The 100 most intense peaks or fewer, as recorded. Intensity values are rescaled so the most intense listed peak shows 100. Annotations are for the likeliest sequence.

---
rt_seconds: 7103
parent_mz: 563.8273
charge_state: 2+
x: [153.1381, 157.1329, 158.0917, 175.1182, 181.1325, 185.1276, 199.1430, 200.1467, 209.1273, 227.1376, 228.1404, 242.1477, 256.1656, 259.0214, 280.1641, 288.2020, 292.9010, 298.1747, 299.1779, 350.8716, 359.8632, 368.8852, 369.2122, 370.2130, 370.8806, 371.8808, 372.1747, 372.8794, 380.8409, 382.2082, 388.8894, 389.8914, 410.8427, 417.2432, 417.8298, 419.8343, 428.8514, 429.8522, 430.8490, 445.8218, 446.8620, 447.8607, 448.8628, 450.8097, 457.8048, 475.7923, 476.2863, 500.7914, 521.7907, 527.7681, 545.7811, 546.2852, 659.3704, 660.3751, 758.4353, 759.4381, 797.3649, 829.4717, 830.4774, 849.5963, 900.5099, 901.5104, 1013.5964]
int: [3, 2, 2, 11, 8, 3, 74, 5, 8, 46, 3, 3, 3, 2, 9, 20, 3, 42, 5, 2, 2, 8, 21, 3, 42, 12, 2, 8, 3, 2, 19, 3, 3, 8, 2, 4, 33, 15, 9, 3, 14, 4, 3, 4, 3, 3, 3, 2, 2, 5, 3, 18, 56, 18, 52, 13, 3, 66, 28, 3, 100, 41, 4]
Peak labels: y1 at 175.12, y2 at 288.20, y3 at 417.24, y4 at 546.29, y5 at 659.37, y6 at 758.44, y7 at 829.47, y8 at 900.51, y9 at 1013.60, b2 at 227.14, b3 at 298.17, b4 at 369.21, y1-NH3 at 158.09, b2-H2O at 209.13, b3-H2O at 280.16, a2 at 199.14, internal-LA-CO at 157.13, internal-LA at 185.13, internal-AAV at 242.15, internal-LAA at 256.17, internal-LEE at 372.17, a2 iso1 at 200.15, b2 iso1 at 228.14, b3 iso1 at 299.18, b4 iso1 at 370.21, y5 iso1 at 660.38, y6 iso1 at 759.44, y7 iso1 at 830.48, y8 iso1 at 901.51
Top candidate: [Acetyl]-ALAAVLEELR
P(correct): 99%
Also possible: none found
Monoisotopic mass: 1125.6394 Da; Precursor mass error: +0.6 ppm; From protein: Pentraxin-related protein PTX3 (PTX3, P26022); Location: 148-157; Taxon: Homo sapiens; Precursor neutral mass: 1125.640 Da

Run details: The biological source of the sample is Homo sapiens. Sample conditions: material: monocyte culture supernatant (secretome); method: SDS-PAGE in-gel digest, nanoLC-MS/MS Q Exactive HCD, label-free. Proteins were proteolysed with trypsin. Fragmentation = HCD.